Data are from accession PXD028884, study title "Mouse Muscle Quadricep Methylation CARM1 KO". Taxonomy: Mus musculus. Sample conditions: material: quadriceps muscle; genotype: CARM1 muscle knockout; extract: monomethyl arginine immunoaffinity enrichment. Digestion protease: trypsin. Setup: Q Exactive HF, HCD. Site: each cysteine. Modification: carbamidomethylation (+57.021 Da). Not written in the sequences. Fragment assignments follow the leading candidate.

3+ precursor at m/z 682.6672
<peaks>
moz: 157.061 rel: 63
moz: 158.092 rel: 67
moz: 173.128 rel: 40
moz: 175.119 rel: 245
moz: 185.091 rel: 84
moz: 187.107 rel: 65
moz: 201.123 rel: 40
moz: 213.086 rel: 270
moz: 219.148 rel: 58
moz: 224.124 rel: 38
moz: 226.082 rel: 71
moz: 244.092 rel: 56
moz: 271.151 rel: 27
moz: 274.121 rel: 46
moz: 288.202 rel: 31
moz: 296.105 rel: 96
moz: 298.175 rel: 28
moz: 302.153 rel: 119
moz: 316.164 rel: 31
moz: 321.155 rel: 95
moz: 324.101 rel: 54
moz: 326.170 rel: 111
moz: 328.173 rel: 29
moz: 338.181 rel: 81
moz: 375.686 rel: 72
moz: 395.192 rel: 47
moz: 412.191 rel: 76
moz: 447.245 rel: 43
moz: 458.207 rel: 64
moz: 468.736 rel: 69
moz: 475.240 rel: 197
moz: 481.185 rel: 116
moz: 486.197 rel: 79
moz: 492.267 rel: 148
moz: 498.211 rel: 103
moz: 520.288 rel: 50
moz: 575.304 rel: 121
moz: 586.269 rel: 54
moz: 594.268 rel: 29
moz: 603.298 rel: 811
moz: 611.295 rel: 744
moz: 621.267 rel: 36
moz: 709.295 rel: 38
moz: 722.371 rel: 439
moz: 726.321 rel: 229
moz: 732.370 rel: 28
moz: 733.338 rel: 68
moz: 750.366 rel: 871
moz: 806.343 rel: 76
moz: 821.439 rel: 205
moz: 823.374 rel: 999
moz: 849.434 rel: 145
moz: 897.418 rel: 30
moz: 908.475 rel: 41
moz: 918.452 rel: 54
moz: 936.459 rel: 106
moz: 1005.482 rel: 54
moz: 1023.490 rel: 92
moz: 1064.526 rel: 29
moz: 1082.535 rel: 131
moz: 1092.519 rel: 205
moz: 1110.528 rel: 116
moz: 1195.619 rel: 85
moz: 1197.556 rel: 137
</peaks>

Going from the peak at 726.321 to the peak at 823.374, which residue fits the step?
With a residue mass of 97.053, proline (P) matches the gap of 97.053.

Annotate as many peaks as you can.
y1-NH3+ 158.092, int SL-CO 173.128, y1+ 175.119, int PD-CO 185.091, int VS 187.107, int SL 201.123, int PD 213.086, b3+ 271.151, int IC 274.121, int CY-CO 296.105, int SLP 298.175, b6++ 302.153, y2-NH3+ 321.155, int CY 324.101, int LPD 326.170, b4+ 328.173, y2+ 338.181, b7++ 375.686, y6++ 412.191, a5+ 447.245, b9++ 468.736, b5+ 475.240, y3-NH3+ 481.185, int PDIC 486.197, y3+ 498.211, a6+ 575.304, b6-NH3+ 586.269, y4-NH3+ 594.268, b6+ 603.298, y4+ 611.295, y5-NH3+ 709.295, a7+ 722.371, y5+ 726.321, b7-NH3+ 733.338, b7+ 750.366, y6-NH3+ 806.343, a8+ 821.439, y6+ 823.374, b8+ 849.434, a9+ 908.475, b9-H2O+ 918.452, b9+ 936.459, b10-H2O+ 1005.482, b10+ 1023.490, a11+ 1082.535, b11-H2O+ 1092.519, b11+ 1110.528, y10+ 1197.556

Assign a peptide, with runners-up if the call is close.
GRGGFQFVSSSLPDICYR, 0.99

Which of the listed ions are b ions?
b3, b4, b5, b6, b7, b8, b9, b10 and b11.

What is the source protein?
CCHC-type zinc finger nucleic acid binding protein (Cnbp, A0A0N4SVS6), residues 33 to 50.

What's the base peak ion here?
The signal at m/z 823.374 corresponds to y6+, namely the last 6 residues (PDICYR), charge 1+.